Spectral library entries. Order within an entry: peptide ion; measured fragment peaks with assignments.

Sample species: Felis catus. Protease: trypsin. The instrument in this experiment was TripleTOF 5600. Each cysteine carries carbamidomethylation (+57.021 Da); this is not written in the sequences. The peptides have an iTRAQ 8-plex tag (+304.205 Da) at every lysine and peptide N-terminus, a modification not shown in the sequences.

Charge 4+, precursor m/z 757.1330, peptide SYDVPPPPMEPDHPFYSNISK
	110.0731 ... 0.06 = imm H
	126.0564 ... 0.06
	136.0770 ... 0.06 = imm Y
	141.0949 ... 0.03
	143.1087 ... 0.04
	145.1008 ... 0.04
	145.1105 ... 0.04
	147.1120 ... 0.03
	161.1117 ... 0.03
	163.1113 ... 0.10
	167.1190 ... 0.03
	175.1193 ... 0.05
	195.1142 ... 0.04
	201.1072 ... 0.03
	201.1835 ... 0.12
	203.1848 ... 0.05
	205.1912 ... 0.05
	213.0888 ... 0.03
	217.1339 ... 0.05
	219.1945 ... 0.07
	221.1962 ... 0.04
	223.2003 ... 0.04
	229.1006 ... 0.03 = internal PM
	235.1177 ... 0.03 = internal HP
	245.1311 ... 0.05
	305.2102 ... 0.05 = tag ion
	312.1779 ... 0.04
	350.1447 ... 0.04 = internal PDH
	358.1457 ... 0.04
	374.2281 ... 0.05 = y4-H2O(2+)
	392.2414 ... 0.10 = b1
	398.1699 ... 0.03 = internal FYS
	451.3125 ... 0.08 = y1
	455.1848 ... 0.05
	455.2002 ... 0.07
	475.2265 ... 0.03
	538.3149 ... 0.03
	538.3493 ... 0.17 = y2
	552.2430 ... 0.03 = internal PPPME
	555.3052 ... 0.03 = b2
	628.3438 ... 0.04
	651.4249 ... 0.03 = y3
	652.3152 ... 0.04 = b3-H2O
	667.2644 ... 0.06 = internal PPMEPD
	669.3397 ... 0.04
	670.3295 ... 1.00 = b3
	689.3528 ... 0.08
	697.3525 ... 0.04
	707.2772 ... 0.05 = internal PMEPDH
	741.4024 ... 0.06 = a4
	769.3965 ... 0.40 = b4
	770.3734 ... 0.04
	802.4440 ... 0.10
	804.3151 ... 0.03
	804.3423 ... 0.07
	810.4312 ... 0.05
	810.4560 ... 0.03
	852.4811 ... 0.03
	901.5114 ... 0.03
	1259.6779 ... 0.04 = y8
	1259.7208 ... 0.03
	1965.9425 ... 0.04 = y14
	2063.0007 ... 0.04 = y15
	2064.0723 ... 0.03
Certainty: 99%

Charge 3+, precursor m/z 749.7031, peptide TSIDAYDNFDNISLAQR
	136.0755 ... 1.00 = imm Y
	158.0905 ... 0.14 = y1-NH3
	173.1274 ... 0.17 = internal SI-CO
	175.1187 ... 0.60 = y1
	201.1224 ... 0.14 = internal SI
	201.1825 ... 0.17
	219.1938 ... 0.19
	230.0786 ... 0.15 = internal DN
	235.1083 ... 0.38 = internal AY
	255.1439 ... 0.12
	272.1673 ... 0.28
	279.1010 ... 0.12
	286.1495 ... 0.18 = y2-NH3
	303.1765 ... 0.19 = y2
	305.2112 ... 0.13 = tag ion
	316.1518 ... 0.13 = internal SID
	332.1195 ... 0.17
	350.1315 ... 0.15 = internal DAY
	357.1851 ... 0.14 = y3-NH3
	371.2386 ... 0.13
	374.2130 ... 0.27 = y3
	378.1360 ... 0.14
	388.2444 ... 0.18
	404.2723 ... 0.12
	406.2561 ... 0.35 = b1
	434.2497 ... 0.35
	457.2620 ... 0.14
	475.2719 ... 0.32
	487.2999 ... 0.21 = y4
	491.2584 ... 0.16
	491.2824 ... 0.25
	493.2821 ... 0.25
	493.2960 ... 0.15 = b2
	574.3018 ... 0.21
	574.3271 ... 0.74 = y5
	574.3430 ... 0.59
	606.3799 ... 0.17 = b3
	687.4141 ... 0.25 = y6
	721.3741 ... 0.67
	721.4056 ... 0.65 = b4
	751.3901 ... 0.24
	792.4217 ... 0.33
	792.4510 ... 0.51 = b5
	801.4438 ... 0.32
	801.4656 ... 0.31 = y7
	801.4828 ... 0.13
	815.3742 ... 0.24
	815.4071 ... 0.21
	820.3984 ... 0.15
	838.4096 ... 0.20
	916.4704 ... 0.29
	916.4972 ... 0.32 = y8
	955.4960 ... 0.13 = b6
	955.5204 ... 0.12
	978.4487 ... 0.26
	978.4836 ... 0.15
	1020.4928 ... 0.13
	1020.5238 ... 0.22
	1020.5479 ... 0.16
	1063.5414 ... 0.17 = y9
	1070.5105 ... 0.15 = b7
	1070.5529 ... 0.12
	1109.5101 ... 0.17
	1185.5643 ... 0.19
Certainty: 99%

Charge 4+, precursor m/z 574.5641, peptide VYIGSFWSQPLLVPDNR
	130.0649 ... 0.24
	132.0803 ... 0.06
	136.0756 ... 0.26 = imm Y
	143.0999 ... 0.05
	143.1096 ... 0.05
	145.1033 ... 0.08
	147.1113 ... 0.05
	159.0913 ... 0.47 = imm W
	175.1175 ... 0.12 = y1
	183.1492 ... 0.16 = internal PL-CO
	201.1823 ... 0.05
	211.1426 ... 0.20 = internal PL
	213.0875 ... 0.07 = internal PD
	216.0960 ... 0.05 = internal SQ
	246.1255 ... 0.04 = internal WS-CO
	249.1608 ... 0.05
	255.1052 ... 0.04
	272.1362 ... 0.22 = y2-NH3
	274.1182 ... 0.06 = internal WS
	289.1620 ... 0.79 = y2
	304.2266 ... 0.05
	305.2099 ... 0.15 = tag ion
	306.1608 ... 0.04 = internal FW-CO
	315.1759 ... 0.06
	324.2283 ... 0.12 = internal PLL
	334.1573 ... 0.05 = internal FW
	376.2830 ... 0.12 = a1
	403.2817 ... 0.04
	404.1883 ... 0.08 = y3
	404.2804 ... 1.00 = b1
	423.2980 ... 0.04 = internal PLLV
	451.3216 ... 0.04
	467.1872 ... 0.05
	484.1950 ... 0.04
	484.2208 ... 0.15 = y4-NH3
	501.2139 ... 0.09
	501.2415 ... 0.73 = y4
	539.3476 ... 0.14 = a2
	567.3050 ... 0.05
	567.3408 ... 0.83 = b2
	583.2782 ... 0.04 = y5-NH3
	600.2842 ... 0.05
	600.3120 ... 0.22 = y5
	601.2984 ... 0.05
	652.4250 ... 0.04 = a3
	680.4136 ... 0.08
	680.4387 ... 0.08 = b3
	713.3904 ... 0.27 = y6
	713.4220 ... 0.07
	714.3786 ... 0.05
	737.4255 ... 0.05
	737.4535 ... 0.06 = b4
	806.4629 ... 0.13 = b5-H2O
	806.4896 ... 0.06
	824.4724 ... 0.12 = b5
	826.4802 ... 0.05 = y7
	826.5083 ... 0.04
	923.5014 ... 0.13
	923.5372 ... 0.37 = y8
	923.5754 ... 0.07
	953.5384 ... 0.07 = b6-H2O
	953.5778 ... 0.04
	971.5279 ... 0.08
	971.5701 ... 0.04
Certainty: 99%

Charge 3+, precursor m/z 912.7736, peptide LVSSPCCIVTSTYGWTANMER
	133.0415 ... 0.11 = imm C(cam)
	136.0751 ... 0.20 = imm Y
	145.1027 ... 0.10
	159.0912 ... 0.14 = imm W
	175.1184 ... 0.31 = y1
	187.0716 ... 0.09
	201.1233 ... 0.10 = internal VT
	201.1836 ... 0.15
	219.1936 ... 0.10
	236.1022 ... 0.16
	258.0910 ... 0.09 = internal PC
	287.1373 ... 0.08 = y2-NH3
	305.2110 ... 0.14 = tag ion
	315.1301 ... 0.11
	327.1078 ... 0.09
	339.2008 ... 0.08
	418.2935 ... 0.73 = b1
	436.2504 ... 0.23
	451.3101 ... 0.09
	517.3625 ... 0.67 = b2
	532.2195 ... 0.10 = y4-NH3
	535.3085 ... 0.12
	535.3287 ... 0.11
	604.3926 ... 0.25 = b3
	620.2761 ... 0.16 = y5
	664.3414 ... 0.20
	664.3652 ... 0.51
	673.4159 ... 0.31 = b4-H2O
	691.4092 ... 0.41
	691.4367 ... 0.63 = b4
	721.3092 ... 0.12
	721.3393 ... 0.19 = y6
	857.4990 ... 0.11
	874.4968 ... 0.20
	874.5389 ... 0.08
	875.4798 ... 0.08
	907.4021 ... 0.12 = y7
	907.4306 ... 0.08
	910.4018 ... 0.42
	910.4356 ... 1.00
	926.5347 ... 0.10
	948.5201 ... 0.19 = b6
	964.3918 ... 0.14
	964.4283 ... 0.82 = y8
	964.4703 ... 0.09
	1002.5360 ... 0.08
	1002.5586 ... 0.12
	1002.5797 ... 0.09
	1017.5107 ... 0.22
	1017.5459 ... 0.24
	1108.5387 ... 0.16 = b7
	1108.5662 ... 0.15
	1122.5111 ... 0.20
	1127.4834 ... 0.14 = y9
	1128.5084 ... 0.14
	1221.5894 ... 0.09
	1221.6342 ... 0.24 = b8
	1228.5171 ... 0.08 = y10
	1315.5605 ... 0.09 = y11
	1315.6146 ... 0.10
	1320.6477 ... 0.12
	1416.5957 ... 0.09
	1416.6458 ... 0.16 = y12
	1417.6227 ... 0.16
Certainty: 99%

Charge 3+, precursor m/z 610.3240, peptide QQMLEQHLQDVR
	104.0549 ... 0.06 = imm M
	110.0731 ... 0.50 = imm H
	136.0776 ... 0.16
	139.0894 ... 0.10
	141.0945 ... 0.10
	143.1016 ... 0.15
	143.1109 ... 0.07
	145.1064 ... 0.22
	147.1122 ... 0.14
	149.1176 ... 0.09
	157.1007 ... 0.10
	159.0945 ... 0.08
	160.0898 ... 0.06
	161.1112 ... 0.09
	162.0955 ... 0.07
	163.1140 ... 0.08
	175.1194 ... 0.38 = y1
	201.1843 ... 0.43
	203.1845 ... 0.23
	205.1914 ... 0.24
	219.1946 ... 0.23
	221.1057 ... 0.07
	221.1944 ... 0.13
	223.2033 ... 0.11
	235.1211 ... 0.07
	249.0991 ... 0.10
	251.1519 ... 0.13
	257.1604 ... 0.09 = y2-NH3
	274.1878 ... 1.00 = y2
	278.1128 ... 0.10
	304.2266 ... 0.08
	305.2124 ... 0.17 = tag ion
	376.2490 ... 0.07
	395.1672 ... 0.09 = internal EQH
	418.2978 ... 0.14
	433.2642 ... 0.38 = b1
	440.2746 ... 0.09
	451.3010 ... 0.13
	451.3194 ... 0.21
	468.2721 ... 0.22
	469.2688 ... 0.07
	494.2314 ... 0.08
	517.2705 ... 0.15 = y4
	533.3366 ... 0.10 = a2
	561.3127 ... 0.33
	561.3329 ... 0.36 = b2
	616.4208 ... 0.11
	626.3459 ... 0.07
	630.3514 ... 0.16 = y5
	664.3795 ... 0.07 = a3
	692.3571 ... 0.22
	692.3833 ... 0.11 = b3
	751.4789 ... 0.06
	767.4205 ... 0.17 = y6
	767.4415 ... 0.08
	805.4459 ... 0.10 = b4
	880.4197 ... 0.07
	914.5229 ... 0.17
	914.5583 ... 0.13
	934.4843 ... 0.08 = b5
	935.4634 ... 0.07
	1062.5259 ... 0.07
	1062.5587 ... 0.09 = b6
	1218.7383 ... 0.21
Certainty: 99%